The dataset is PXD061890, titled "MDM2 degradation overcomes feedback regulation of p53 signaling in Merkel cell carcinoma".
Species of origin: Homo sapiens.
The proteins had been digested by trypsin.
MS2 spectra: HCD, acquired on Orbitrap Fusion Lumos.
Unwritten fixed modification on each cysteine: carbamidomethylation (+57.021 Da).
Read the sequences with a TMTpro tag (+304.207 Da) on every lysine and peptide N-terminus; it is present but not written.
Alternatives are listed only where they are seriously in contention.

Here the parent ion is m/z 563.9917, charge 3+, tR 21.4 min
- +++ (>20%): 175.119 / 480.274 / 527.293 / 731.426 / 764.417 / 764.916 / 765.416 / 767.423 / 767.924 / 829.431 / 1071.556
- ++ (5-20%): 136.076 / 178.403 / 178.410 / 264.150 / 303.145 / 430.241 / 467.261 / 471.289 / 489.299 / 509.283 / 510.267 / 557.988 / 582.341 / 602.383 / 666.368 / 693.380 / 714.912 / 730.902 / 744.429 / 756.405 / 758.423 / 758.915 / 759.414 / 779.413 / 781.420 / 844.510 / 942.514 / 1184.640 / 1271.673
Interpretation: PSIEIYRPPASR 99%
Mods: only the fixed ones; Theoretical neutral mass: 1688.9534 Da; Precursor error: -0.1 ppm; Matched intensity: 48%; Cleavages seen: 8 of 11; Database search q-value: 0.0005; Source protein: Zinc finger CCCH domain-containing protein 14 (ZC3H14, Q6PJT7); Organism: Homo sapiens
Marked peaks: 136.08 (immonium Y), 175.12 (y(1)), 264.15 (y(5)^2+), 430.24 (y(4)), 471.29 (b(2)-18), 480.27 (y(8)^2+), 489.30 (b(2)), 509.28 (y(5)-18), 510.27 (y(5)-17), 527.29 (y(5)), 557.99 (parent-18^3+), 582.34 (b(7)^2+), 602.38 (b(3)), 666.37 (y(6)-17), 714.91 (b(10)^2+), 731.43 (b(4)), 758.42 (b(11)^2+), 829.43 (y(7)-17), 844.51 (b(5)), 942.51 (y(8)-17), 1071.56 (y(9)-17), 1184.64 (y(10)-17), 1271.67 (y(11)-17)